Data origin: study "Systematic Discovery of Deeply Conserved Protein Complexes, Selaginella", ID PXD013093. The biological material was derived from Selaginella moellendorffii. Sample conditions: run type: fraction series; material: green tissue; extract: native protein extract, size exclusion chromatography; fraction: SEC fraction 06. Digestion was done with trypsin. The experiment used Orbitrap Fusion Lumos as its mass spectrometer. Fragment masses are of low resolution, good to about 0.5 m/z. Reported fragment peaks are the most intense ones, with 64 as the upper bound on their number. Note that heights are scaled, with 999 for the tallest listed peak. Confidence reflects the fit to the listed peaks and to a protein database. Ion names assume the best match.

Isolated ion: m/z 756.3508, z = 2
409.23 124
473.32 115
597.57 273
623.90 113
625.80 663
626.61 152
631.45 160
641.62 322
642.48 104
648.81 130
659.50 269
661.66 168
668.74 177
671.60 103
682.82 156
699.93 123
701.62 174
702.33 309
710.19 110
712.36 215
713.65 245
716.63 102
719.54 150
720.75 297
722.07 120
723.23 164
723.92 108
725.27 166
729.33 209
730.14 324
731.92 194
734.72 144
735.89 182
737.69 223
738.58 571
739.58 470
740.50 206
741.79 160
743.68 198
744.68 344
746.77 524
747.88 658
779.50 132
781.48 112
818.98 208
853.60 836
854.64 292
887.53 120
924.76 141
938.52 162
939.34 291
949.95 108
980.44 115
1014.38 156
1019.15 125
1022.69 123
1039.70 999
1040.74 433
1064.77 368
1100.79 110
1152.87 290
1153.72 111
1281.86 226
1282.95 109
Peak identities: {"739.58": "y6", "853.60": "y7 +N", "1039.70": "y8 +W", "1152.87": "y9 +L", "1281.86": "y10 +E", "641.62": "y10^2+", "473.32": "b4", "659.50": "b5 +W", "887.53": "b7 +NN", "631.45": "a5", "740.50": "y6 isotope", "854.64": "y7 isotope", "1040.74": "y8 isotope", "1153.72": "y9 isotope", "1282.95": "y10 isotope"}
Putative peptide: VMELWNNDTSFR
Conf.: 99%
Formula: C66H98N18O21S
Theoretical neutral mass: 1510.6875 Da
Precursor mass error: -0.3 ppm
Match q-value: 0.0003